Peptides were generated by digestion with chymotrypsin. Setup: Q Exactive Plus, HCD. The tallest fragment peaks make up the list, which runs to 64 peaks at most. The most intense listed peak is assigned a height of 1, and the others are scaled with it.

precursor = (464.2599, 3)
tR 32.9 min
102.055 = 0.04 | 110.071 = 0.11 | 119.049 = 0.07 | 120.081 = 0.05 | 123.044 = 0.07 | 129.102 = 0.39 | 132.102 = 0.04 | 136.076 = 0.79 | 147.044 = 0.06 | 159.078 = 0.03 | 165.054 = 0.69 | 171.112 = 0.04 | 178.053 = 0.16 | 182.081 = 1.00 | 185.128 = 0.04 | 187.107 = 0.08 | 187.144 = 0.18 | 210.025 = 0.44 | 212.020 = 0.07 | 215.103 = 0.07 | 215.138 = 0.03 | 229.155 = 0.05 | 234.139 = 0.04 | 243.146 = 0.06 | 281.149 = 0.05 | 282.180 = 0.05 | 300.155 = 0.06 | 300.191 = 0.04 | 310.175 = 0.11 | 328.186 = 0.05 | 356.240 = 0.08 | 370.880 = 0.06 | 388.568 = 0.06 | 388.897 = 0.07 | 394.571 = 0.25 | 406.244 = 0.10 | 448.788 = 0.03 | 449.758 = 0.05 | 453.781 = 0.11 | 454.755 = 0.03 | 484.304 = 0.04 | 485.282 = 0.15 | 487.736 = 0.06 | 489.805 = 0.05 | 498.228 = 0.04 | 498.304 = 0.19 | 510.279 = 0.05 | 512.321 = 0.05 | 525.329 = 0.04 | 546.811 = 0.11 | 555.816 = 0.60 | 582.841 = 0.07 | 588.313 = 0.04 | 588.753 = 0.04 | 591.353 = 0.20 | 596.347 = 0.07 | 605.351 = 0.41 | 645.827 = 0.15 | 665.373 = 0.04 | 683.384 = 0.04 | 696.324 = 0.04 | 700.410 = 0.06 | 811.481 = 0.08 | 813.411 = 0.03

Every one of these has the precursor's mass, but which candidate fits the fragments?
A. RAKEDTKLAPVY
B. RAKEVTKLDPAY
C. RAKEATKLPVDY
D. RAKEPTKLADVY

It's D: RAKEPTKLADVY. Matches among the b and y ions: 7 for A, 5 for B, 6 for C and 11 for D.

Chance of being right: 99%
Ion assignments: 182.08 is y1+, 281.15 is y2+, 356.24 is b3+, 485.28 is b4+, 243.15 is b4++, 683.38 is b6+, 811.48 is b7+, 406.24 is b7++, 498.30 is b9++, 555.82 is b10++, 605.35 is b11++, 234.14 is b4-H2O++, 665.37 is b6-H2O+, 453.78 is b8-H2O++, 546.81 is b10-H2O++, 596.35 is b11-H2O++, 185.13 is int LA, 187.11 is int DV-CO, 215.10 is int DV, 300.16 is int LAD, 102.06 is E immonium, 136.08 is Y immonium